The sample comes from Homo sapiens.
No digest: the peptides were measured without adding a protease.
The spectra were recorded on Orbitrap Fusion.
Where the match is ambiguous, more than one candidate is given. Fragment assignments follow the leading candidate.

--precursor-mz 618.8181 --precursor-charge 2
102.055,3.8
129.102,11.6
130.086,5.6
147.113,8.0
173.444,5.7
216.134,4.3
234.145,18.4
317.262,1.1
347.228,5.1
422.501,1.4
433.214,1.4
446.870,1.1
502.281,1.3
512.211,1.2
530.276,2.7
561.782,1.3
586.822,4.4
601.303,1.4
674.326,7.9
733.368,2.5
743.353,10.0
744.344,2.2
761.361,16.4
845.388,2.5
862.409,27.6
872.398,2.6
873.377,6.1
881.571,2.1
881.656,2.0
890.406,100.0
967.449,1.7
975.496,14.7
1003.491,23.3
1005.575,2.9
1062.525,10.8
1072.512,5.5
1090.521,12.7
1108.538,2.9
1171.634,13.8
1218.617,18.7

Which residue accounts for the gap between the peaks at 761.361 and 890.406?
The spacing of 129.045 matches glutamate (E), whose residue mass is 129.043.

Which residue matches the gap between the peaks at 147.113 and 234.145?
The difference is 87.032, which corresponds to serine (S), residue mass 87.032.

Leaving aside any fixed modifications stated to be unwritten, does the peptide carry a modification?
Negative.

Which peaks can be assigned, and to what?
890.406 b8, 862.409 a8, 1003.491 b9, 234.145 y2, 761.361 b7, 975.496 a9, 1090.521 b10, 129.102 y1-H2O, 1062.525 y10-H2O, 743.353 b7-H2O, 147.113 y1, 674.326 b6, 873.377 b8-NH3, 130.086 y1-NH3, 1072.512 b10-H2O, 347.228 y3, 216.134 y2-H2O, 102.055 immonium E, 530.276 b4, 872.398 b8-H2O, 733.368 a7, 967.449 y9, 502.281 a4

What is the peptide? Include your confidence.
RIMESGSELSK
ID confidence: high

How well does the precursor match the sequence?
Since the calculated m/z is 618.8163, the error works out to +3.0 ppm.

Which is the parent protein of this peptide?
CCR4-NOT transcription complex subunit 9 (CNOT9, Q92600), residues 169 to 179.